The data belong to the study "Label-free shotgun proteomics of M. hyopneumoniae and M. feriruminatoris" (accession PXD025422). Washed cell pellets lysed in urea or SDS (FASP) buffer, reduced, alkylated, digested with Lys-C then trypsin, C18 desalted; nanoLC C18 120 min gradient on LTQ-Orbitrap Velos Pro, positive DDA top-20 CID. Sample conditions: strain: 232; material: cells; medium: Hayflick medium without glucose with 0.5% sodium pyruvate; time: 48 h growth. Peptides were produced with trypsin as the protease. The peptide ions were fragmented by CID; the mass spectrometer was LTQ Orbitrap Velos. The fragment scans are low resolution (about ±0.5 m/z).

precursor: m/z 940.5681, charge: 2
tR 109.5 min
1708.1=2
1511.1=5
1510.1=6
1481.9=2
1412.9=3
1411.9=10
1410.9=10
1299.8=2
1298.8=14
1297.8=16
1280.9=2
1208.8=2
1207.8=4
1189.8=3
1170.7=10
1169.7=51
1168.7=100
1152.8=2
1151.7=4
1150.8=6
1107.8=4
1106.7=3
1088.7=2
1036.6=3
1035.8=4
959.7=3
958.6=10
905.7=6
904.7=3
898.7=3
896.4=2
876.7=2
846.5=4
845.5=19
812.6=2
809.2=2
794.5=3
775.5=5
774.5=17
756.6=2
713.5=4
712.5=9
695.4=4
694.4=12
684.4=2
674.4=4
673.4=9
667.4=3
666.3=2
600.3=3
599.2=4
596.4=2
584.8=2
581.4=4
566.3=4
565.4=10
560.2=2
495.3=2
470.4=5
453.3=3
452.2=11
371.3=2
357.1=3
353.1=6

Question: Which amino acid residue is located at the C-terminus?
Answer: Arginine (R).

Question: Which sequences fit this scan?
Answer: SVAIVLEPILATGNTLIR
Match probability: 99%

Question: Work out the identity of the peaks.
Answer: b(4) at 371.3, b(5)-H2O at 452.2, b(5)-H2O isotope at 453.3, b(5) at 470.4, b(6)-H2O at 565.4, b(6)-H2O isotope at 566.3, y(6) at 673.4, y(6) isotope at 674.4, a(7) at 684.4, b(7)-H2O at 694.4, b(7) at 712.5, b(7) isotope at 713.5, y(7)-H2O at 756.6, y(7) at 774.5, y(7) isotope at 775.5, y(8) at 845.5, y(8) isotope at 846.5, b(9)-H2O at 904.7, y(9) at 958.6, y(9) isotope at 959.7, b(10) at 1035.8, b(10) isotope at 1036.6, b(11)-H2O at 1088.7, b(11) at 1106.7, y(11)-H2O at 1150.8, y(11) at 1168.7, y(11) isotope at 1169.7, b(12)-H2O at 1189.8, b(12) at 1207.8, b(12) isotope at 1208.8, y(12) at 1297.8, y(12) isotope at 1298.8, y(13) at 1410.9, y(13) isotope at 1411.9